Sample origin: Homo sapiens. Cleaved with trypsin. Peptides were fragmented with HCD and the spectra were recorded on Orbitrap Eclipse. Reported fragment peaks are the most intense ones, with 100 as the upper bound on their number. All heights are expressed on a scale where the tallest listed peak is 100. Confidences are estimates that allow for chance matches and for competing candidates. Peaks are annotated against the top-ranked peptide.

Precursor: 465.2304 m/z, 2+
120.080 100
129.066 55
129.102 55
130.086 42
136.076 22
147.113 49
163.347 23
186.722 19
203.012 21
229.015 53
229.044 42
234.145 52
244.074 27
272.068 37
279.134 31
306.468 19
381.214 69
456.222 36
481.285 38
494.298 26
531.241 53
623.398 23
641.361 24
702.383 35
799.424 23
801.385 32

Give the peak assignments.
147.113: y1 +K, 234.145: y2 +S, 381.214: y3 +F, 494.298: y4 +L, 641.361: y5 +F, 129.102: y1-H2O, 130.086: y1-NH3, 272.068: b2-NH3, 531.241: b4-H2O, 456.222: precursor-H2O++, 120.080: immonium F

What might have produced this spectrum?
QC(+57.02)FLFSK
Est. probability: 0.99

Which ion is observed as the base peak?
m/z: 120.080 | Ion: immonium F | Description: the immonium ion of phenylalanine